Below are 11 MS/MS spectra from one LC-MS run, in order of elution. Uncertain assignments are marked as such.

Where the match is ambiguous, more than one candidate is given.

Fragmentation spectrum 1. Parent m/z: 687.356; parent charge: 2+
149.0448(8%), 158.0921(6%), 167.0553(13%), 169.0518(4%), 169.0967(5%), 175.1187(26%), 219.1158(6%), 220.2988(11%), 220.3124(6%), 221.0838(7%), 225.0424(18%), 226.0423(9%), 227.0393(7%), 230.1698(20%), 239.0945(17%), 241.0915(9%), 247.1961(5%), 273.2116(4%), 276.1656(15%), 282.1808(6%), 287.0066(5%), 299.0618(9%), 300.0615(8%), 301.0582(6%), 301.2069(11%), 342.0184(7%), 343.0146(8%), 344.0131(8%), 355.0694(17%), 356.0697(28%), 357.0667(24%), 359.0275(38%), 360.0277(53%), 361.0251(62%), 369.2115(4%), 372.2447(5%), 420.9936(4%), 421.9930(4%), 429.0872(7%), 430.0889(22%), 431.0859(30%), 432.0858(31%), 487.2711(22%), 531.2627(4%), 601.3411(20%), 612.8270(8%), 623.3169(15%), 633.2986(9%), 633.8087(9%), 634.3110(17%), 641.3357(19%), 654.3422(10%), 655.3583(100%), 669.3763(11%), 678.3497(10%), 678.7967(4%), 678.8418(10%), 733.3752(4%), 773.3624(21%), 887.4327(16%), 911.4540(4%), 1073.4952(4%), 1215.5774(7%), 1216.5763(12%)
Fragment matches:
175.1187,y1 +R
601.3411,y6
887.4327,y9 +GND
1073.4952,y11 +AD
301.2069,b1 +(tmt)-A
372.2447,b2 +A
487.2711,b3 +D
773.3624,b6 +GND
158.0921,y1-17
273.2116,a1
678.3497,prec-18(2+)
678.8418,prec-17(2+)
230.1698,whole tag
Proposed sequence: (tmt)-AADGNDIANGAR (toss-up, 45%)
Observed mass: 1372.697 Da

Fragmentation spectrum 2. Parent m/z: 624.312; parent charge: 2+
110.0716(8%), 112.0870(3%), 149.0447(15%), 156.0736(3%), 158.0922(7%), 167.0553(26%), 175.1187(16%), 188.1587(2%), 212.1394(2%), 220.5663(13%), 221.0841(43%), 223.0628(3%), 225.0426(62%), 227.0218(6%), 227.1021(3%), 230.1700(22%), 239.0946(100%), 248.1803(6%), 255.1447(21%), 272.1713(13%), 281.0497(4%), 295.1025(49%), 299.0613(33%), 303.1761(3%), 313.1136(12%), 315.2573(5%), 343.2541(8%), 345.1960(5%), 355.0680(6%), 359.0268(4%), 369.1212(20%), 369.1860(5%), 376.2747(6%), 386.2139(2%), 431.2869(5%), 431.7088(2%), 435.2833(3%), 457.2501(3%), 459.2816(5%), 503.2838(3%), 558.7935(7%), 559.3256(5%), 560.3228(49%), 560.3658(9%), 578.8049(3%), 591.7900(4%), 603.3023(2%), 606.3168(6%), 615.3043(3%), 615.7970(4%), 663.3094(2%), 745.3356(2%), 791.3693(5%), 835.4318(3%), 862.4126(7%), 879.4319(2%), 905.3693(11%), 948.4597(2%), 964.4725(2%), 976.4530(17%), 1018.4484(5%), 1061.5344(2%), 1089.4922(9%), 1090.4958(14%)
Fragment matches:
175.1187,y1 +R
272.1713,y2 +P
386.2139,y3 +N
457.2501,y4 +A
745.3356,y6 +C(cam)Q
905.3693,y7 +C(cam)
343.2541,b1 +(tmt)-L
503.2838,b2 +C(cam)
663.3094,b3 +C(cam)
791.3693,b4 +Q
862.4126,b5 +A
976.4530,b6 +N
158.0922,y1-17
255.1447,y2-17
369.1860,y3-17
315.2573,a1
948.4597,a6
615.3043,prec-18(2+)
615.7970,prec-17(2+)
112.0870,immonium R-17
230.1700,whole tag
Proposed sequence: (tmt)-LC(cam)C(cam)QANPR (near certain, 99%)
Modified residues: a TMT 6/10/11-plex tag on the N-terminus, carbamidomethylation on C2 and carbamidomethylation on C3
Protein: ABC transporter ATP-binding protein (DQK91_11760, A0A6P1ZJG6)
Organism: Oceanidesulfovibrio marinus
Observed mass: 1246.609 Da

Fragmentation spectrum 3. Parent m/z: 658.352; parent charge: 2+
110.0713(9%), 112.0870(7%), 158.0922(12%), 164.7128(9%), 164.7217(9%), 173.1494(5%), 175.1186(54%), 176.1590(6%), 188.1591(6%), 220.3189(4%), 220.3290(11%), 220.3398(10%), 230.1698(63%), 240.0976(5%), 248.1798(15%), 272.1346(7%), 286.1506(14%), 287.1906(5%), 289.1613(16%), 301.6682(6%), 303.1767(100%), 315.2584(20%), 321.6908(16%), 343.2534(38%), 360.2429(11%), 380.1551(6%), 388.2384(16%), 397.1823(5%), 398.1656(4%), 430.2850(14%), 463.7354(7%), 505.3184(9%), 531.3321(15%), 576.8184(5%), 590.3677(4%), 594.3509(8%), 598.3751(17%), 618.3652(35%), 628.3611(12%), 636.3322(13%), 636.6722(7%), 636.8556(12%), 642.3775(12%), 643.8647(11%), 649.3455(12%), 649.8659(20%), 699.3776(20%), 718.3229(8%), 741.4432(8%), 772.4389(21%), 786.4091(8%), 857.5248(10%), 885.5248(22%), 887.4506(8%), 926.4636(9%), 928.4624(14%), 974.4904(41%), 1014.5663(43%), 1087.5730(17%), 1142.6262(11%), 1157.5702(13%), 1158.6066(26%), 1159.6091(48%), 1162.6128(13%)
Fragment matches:
175.1186,y1 +R
289.1613,y2 +N
718.3229,y5 +PNW(diox)
928.4624,y7 +PL
287.1906,b1 +(tmt)-G
388.2384,b2 +T
598.3751,b4 +PL
158.0922,y1-17
272.1346,y2-17
360.2429,a2
649.3455,prec-18(2+)
112.0870,immonium R-17
230.1698,whole tag
Proposed sequence: (tmt)-GTPLPNW(diox)NR (very likely, 85%)
Modified residues: a TMT 6/10/11-plex tag on the N-terminus and dioxidation on W7
Observed mass: 1314.689 Da

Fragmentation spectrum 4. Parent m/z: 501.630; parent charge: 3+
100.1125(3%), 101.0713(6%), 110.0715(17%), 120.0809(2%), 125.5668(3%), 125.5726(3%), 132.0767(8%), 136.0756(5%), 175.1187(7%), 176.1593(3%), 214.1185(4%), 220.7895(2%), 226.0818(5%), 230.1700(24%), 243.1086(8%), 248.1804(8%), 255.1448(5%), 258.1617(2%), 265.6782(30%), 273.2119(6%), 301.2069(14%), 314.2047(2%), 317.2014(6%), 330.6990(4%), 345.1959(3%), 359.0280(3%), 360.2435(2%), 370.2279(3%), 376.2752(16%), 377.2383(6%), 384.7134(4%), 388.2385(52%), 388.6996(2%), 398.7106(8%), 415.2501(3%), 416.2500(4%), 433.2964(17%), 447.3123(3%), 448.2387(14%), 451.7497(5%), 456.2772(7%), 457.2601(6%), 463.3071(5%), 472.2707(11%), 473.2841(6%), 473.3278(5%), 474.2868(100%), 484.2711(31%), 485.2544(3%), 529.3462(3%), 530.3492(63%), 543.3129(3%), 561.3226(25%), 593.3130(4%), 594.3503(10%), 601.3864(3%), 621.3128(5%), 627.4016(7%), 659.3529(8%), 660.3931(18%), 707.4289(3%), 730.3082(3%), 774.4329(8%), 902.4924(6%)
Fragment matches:
376.2752,y1 +K(tmt)
433.2964,y2 +G
530.3492,y3 +P
265.6782,y3(2+)
601.3864,y4 +A
448.2387,b1 +(tmt)-W(diox)
561.3226,b2 +I
660.3931,b3 +V
774.4329,b4 +N
902.4924,b5 +Q
543.3129,b2-18
101.0713,immonium Q
230.1700,whole tag
Proposed sequence: (tmt)-W(diox)IVNQAPGK(tmt) (very likely, 90%)
Modified residues: a TMT 6/10/11-plex tag on the N-terminus, dioxidation on W1 and a TMT 6/10/11-plex tag on K9
Protein: 4-hydroxy-tetrahydrodipicolinate reductase (dapB, A0ABX6NEU1)
Organism: Oceanidesulfovibrio marinus
Observed mass: 1501.868 Da

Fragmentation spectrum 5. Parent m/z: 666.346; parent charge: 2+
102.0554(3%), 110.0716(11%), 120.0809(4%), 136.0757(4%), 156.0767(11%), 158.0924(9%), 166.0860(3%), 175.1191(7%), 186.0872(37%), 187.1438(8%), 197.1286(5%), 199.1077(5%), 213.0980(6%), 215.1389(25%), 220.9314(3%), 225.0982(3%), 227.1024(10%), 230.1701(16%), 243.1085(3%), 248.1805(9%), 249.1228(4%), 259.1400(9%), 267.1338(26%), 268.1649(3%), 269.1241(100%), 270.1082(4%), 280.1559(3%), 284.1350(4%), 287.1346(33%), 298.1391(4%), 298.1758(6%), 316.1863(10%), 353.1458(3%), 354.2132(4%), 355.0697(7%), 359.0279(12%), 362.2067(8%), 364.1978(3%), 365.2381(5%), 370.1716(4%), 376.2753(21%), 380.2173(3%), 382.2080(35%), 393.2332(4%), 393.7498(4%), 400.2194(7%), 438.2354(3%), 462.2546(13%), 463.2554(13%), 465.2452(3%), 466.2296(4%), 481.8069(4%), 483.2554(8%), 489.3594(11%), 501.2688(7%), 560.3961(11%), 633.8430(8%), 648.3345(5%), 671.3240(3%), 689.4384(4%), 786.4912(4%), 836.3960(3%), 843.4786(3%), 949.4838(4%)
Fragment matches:
156.0767,y1 +H
213.0980,y2 +G
284.1350,y3 +A
836.3960,b5
949.4838,b6 +L
671.3240,b4-18
102.0554,immonium E
110.0716,immonium H
120.0809,immonium F
230.1701,whole tag
Proposed sequence: (tmt)-TEDNFLVAGH (toss-up, 55%)
Observed mass: 1330.677 Da

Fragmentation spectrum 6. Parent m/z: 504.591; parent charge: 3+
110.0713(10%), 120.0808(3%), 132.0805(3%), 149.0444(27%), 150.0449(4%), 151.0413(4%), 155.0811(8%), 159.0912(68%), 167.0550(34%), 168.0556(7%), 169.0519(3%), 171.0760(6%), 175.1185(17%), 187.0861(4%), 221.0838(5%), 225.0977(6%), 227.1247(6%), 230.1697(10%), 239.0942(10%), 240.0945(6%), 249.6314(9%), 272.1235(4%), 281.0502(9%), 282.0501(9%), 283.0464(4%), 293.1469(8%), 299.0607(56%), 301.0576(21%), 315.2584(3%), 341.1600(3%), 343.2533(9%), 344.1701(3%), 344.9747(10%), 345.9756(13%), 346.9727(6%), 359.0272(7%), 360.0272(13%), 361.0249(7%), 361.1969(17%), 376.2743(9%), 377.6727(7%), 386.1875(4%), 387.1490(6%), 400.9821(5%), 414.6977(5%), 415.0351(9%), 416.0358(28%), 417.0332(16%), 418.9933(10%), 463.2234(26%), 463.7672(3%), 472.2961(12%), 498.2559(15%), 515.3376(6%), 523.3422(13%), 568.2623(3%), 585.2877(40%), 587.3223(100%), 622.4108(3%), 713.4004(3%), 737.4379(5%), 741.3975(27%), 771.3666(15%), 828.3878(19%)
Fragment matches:
175.1185,y1 +R
361.1969,y2 +W
498.2559,y3 +H
249.6314,y3(2+)
585.2877,y4 +S
293.1469,y4(2+)
771.3666,y5 +W
386.1875,y5(2+)
828.3878,y6 +G
414.6977,y6(2+)
463.2234,y7(2+) +P
343.2533,b1 +(tmt)-L
472.2961,b2 +E
587.3223,b3 +D
741.3975,b5 +PG
344.1701,y2-17
568.2623,y4-17
377.6727,y5-17(2+)
315.2584,a1
713.4004,a5
155.0811,int(PG)
225.0977,int(SH)
341.1600,int(PGW)
110.0713,immonium H
159.0912,immonium W
230.1697,whole tag
Proposed sequence: (tmt)-LEDPGWSHWR (near certain, 99%)
Modified residues: a TMT 6/10/11-plex tag on the N-terminus
Protein: Dihydroorotate dehydrogenase electron transfer subunit (DQK91_20005, A0A6P1ZAX2)
Organism: Oceanidesulfovibrio marinus
Observed mass: 1510.751 Da

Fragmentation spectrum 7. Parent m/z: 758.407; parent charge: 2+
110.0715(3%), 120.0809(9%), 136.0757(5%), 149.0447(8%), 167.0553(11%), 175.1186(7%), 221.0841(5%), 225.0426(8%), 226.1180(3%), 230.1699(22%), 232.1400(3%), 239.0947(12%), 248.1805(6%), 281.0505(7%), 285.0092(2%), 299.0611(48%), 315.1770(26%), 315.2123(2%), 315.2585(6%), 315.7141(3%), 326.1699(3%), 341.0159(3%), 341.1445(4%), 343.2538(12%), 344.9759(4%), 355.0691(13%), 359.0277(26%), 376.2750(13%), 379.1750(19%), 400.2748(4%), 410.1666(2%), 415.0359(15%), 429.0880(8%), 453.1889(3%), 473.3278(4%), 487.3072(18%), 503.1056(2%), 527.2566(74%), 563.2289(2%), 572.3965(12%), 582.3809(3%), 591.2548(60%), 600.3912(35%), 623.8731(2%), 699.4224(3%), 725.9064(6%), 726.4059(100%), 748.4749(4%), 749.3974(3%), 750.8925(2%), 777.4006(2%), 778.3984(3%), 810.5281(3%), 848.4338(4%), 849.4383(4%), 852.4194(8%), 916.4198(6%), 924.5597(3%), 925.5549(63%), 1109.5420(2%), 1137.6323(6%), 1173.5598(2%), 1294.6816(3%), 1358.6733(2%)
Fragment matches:
175.1186,y1 +R
232.1400,y2 +G
379.1750,y3 +M(ox)
591.2548,y5 +PD
916.4198,y8 +PID
1173.5598,y11 +GSI
343.2538,b1 +(tmt)-L
400.2748,b2 +G
487.3072,b3 +S
600.3912,b4 +I
810.5281,b6 +PI
925.5549,b7 +D
1137.6323,b9 +PD
315.1770,y3-64
527.2566,y5-64
852.4194,y8-64
582.3809,b4-18
315.2585,a1
572.3965,a4
726.4059,prec-64(2+)
749.3974,prec-18(2+)
326.1699,int(PID)
230.1699,whole tag
Proposed sequence: (tmt)-LGSIPIDPDM(ox)GR (near certain, 99%)
Modified residues: a TMT 6/10/11-plex tag on the N-terminus and oxidation on M10
Protein: Iron-sulfur cluster carrier protein (DQK91_17290, A0A6P1ZEL3)
Organism: Oceanidesulfovibrio marinus
Observed mass: 1514.799 Da

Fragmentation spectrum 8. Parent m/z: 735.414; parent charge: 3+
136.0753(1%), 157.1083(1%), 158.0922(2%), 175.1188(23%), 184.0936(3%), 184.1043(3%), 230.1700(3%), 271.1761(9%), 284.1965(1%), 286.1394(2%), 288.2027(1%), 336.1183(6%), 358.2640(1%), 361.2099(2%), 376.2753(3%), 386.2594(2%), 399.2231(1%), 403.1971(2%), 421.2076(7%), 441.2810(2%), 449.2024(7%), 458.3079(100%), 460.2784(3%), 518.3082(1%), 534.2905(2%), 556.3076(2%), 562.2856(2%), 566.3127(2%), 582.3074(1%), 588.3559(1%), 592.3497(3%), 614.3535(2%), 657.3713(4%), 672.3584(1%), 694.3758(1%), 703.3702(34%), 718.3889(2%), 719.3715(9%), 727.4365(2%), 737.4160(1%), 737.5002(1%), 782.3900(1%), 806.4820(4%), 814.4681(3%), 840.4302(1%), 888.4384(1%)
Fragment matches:
376.2753,y1 +K(tmt)
592.3497,y3 +SE
806.4820,y5 +TI
386.2594,b2 +(tmt)-GV
614.3535,b4 +PM
727.4365,b5 +I
814.4681,b6 +S
358.2640,a2
230.1700,whole tag
Proposed sequence: (tmt)-GVPMISPTATN(deam)VTISEK(tmt) (likely, 70%)
Observed mass: 2203.220 Da

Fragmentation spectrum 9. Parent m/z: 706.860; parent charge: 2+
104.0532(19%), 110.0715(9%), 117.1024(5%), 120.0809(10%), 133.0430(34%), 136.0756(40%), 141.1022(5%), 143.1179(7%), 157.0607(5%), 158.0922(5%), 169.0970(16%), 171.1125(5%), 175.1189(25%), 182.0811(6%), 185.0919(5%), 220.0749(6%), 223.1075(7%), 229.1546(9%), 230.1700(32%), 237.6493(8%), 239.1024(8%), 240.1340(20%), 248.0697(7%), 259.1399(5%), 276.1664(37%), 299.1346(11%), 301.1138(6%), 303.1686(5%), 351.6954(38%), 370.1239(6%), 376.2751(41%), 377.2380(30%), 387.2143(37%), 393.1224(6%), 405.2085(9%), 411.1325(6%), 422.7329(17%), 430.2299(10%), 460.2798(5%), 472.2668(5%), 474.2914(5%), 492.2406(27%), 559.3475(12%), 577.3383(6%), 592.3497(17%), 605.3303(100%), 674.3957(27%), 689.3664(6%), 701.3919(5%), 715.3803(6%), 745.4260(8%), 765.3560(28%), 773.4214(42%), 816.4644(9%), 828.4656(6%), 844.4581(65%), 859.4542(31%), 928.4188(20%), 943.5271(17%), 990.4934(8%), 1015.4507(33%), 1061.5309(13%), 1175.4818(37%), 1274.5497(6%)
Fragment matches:
182.0811,y1 +Y
239.1024,y2 +G
460.2798,b2 +(tmt)-MV
559.3475,b3 +V
859.4542,b6 +GQD
990.4934,b7 +M
1061.5309,b8 +A
104.0532,immonium M
136.0756,immonium Y
230.1700,whole tag
Proposed sequence: (tmt)-MVVGQDMAIGY (very likely, 85%)
Modified residues: a TMT 6/10/11-plex tag on the N-terminus
Protein: Bacteriocin (DQK91_03030, A0A6P1ZMJ8)
Organism: Oceanidesulfovibrio marinus
Observed mass: 1411.705 Da

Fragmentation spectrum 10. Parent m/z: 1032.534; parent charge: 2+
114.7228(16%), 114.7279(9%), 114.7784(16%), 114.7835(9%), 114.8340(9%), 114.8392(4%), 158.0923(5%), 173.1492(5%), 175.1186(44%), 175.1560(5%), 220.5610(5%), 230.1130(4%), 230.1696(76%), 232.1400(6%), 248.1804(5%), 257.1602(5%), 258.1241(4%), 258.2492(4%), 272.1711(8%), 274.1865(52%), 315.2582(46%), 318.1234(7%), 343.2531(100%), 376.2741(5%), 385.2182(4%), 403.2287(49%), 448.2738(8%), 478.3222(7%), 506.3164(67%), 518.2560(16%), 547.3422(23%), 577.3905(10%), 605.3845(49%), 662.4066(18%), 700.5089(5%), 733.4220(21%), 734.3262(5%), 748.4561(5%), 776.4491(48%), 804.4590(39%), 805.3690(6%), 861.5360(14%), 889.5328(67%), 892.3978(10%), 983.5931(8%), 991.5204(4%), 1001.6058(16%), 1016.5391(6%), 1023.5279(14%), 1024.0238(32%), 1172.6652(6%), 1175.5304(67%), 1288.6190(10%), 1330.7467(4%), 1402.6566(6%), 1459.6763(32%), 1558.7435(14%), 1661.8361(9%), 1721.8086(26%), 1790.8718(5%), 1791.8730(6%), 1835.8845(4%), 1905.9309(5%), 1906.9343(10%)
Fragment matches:
175.1186,y1 +R
274.1865,y2 +V
403.2287,y3 +E
518.2560,y4 +D
734.3262,y6 +SE
805.3690,y7 +A
892.3978,y8 +S
1175.5304,y10 +PW
1288.6190,y11 +L
1402.6566,y12 +N
1459.6763,y13 +G
1558.7435,y14 +V
1721.8086,y15 +Y
343.2531,b1 +(tmt)-I
506.3164,b2 +Y
605.3845,b3 +V
662.4066,b4 +G
776.4491,b5 +N
889.5328,b6 +L
1172.6652,b8 +PW
1661.8361,b13
1790.8718,b14 +E
158.0923,y1-17
257.1602,y2-17
385.2182,y3-18
315.2582,a1
478.3222,a2
577.3905,a3
748.4561,a5
861.5360,a6
1023.5279,prec-18(2+)
1024.0238,prec-17(2+)
230.1696,whole tag
1791.8730,b14 M+1
Proposed sequence: (tmt)-IYVGNLPWSASEDEVR (near certain, 99%)
Modified residues: a TMT 6/10/11-plex tag on the N-terminus
Protein: RNA-binding protein (DQK91_13565, A0A6P1ZFQ6)
Organism: Oceanidesulfovibrio marinus
Observed mass: 2063.053 Da

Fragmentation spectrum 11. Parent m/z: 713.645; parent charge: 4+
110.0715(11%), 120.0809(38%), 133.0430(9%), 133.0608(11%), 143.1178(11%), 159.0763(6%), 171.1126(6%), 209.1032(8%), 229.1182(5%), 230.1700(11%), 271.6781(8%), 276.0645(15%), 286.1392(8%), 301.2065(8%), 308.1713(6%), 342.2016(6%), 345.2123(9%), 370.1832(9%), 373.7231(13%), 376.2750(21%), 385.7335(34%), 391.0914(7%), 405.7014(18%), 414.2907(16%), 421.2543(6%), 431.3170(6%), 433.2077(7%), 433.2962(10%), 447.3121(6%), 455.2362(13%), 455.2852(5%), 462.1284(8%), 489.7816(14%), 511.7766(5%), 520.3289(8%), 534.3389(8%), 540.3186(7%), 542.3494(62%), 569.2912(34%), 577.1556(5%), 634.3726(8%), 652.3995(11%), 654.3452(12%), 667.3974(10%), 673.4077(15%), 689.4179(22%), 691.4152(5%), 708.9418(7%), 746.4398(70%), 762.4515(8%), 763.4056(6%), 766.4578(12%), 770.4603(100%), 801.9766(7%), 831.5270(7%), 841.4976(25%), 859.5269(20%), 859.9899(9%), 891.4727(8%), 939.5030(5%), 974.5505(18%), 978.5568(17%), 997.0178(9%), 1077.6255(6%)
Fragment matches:
376.2750,y1 +K(tmt)
673.4077,y4 +PAE
770.4603,y5 +P
385.7335,y5(2+)
841.4976,y6 +A
421.2543,y6(2+)
978.5568,y7 +H
489.7816,y7(2+)
1077.6255,y8 +V
652.3995,y10(2+) +LL
708.9418,y11(2+) +I
766.4578,y12(2+) +D
801.9766,y13(2+) +A
939.5030,y15(2+) +C(cam)N(deam)
997.0178,y16(2+) +D
301.2065,b1 +(tmt)-A
414.2907,b2 +L
542.3494,b3 +Q
689.4179,b4 +F
746.4398,b5 +G
859.5269,b6 +I
974.5505,b7 +D
831.5270,a6
143.1178,int(GI-28)
171.1126,int(GI)
209.1032,int(HA)
229.1182,int(ID)
276.0645,int(DC(cam))
286.1392,int(GID)
308.1713,int(VHA)
342.2016,int(DIL)
391.0914,int(DC(cam)N(deam))
433.2077,int(FGID)
455.2852,int(DILL)
462.1284,int(DC(cam)N(deam)A)
110.0715,immonium H
120.0809,immonium F
133.0430,immonium C(cam)
230.1700,whole tag
Proposed sequence: (tmt)-ALQFGIDC(cam)N(deam)ADILLVHAPPAEK(tmt) (likely, 80%); or (tmt)-ALQFGIDC(cam)NADILLVHAPPAEK(tmt) isolated at M+1 (long shot, 10%)
Protein: Tungsten ABC transporter substrate-binding protein (DQK91_04890, A0A6P1ZKL6)
Organism: Oceanidesulfovibrio marinus
Observed mass: 2850.551 Da

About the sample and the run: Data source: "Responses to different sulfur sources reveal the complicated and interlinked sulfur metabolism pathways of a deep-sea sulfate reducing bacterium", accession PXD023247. The analysed material came from Oceanidesulfovibrio marinus. Recorded for this sample: run type: fraction series; strain: CS1; material: cells. Protein cleavage by trypsin. The mass spectrometer used was Q Exactive Plus, with HCD as the fragmentation method.